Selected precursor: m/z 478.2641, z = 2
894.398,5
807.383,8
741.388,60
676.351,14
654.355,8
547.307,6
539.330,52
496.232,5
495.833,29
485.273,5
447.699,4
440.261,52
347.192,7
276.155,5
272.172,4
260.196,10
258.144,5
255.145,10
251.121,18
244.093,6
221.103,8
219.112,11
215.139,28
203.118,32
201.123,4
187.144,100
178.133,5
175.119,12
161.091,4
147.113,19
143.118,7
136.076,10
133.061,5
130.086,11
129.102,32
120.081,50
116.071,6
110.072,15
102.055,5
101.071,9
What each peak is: 175.12 = y1+ +R, 272.17 = y2+ +P, 440.26 = y4+ +PA, 539.33 = y5+ +V, 654.36 = y6+ +D, 741.39 = y7+ +S, 215.14 = b2+ +TL, 255.15 = y2-NH3+, 187.14 = a2+, 201.12 = internal LS
Best match: TLSDVPAPR (0.99)
Modified residues: none; Chemical formula: C41H70N12O14; Calculated mass: 954.5134 Da; Intensity explained: 48%; Bonds covered: 6 of 8; Protein's organism: Homo sapiens; Observed mass: 954.514 Da; Order not shown by the fragments: T1-L2, P6-A7

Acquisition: Derived from Homo sapiens. Recorded for this sample: material: ejaculated spermatozoa. Enzymatic digestion was performed using trypsin. Precursor fragmentation: HCD.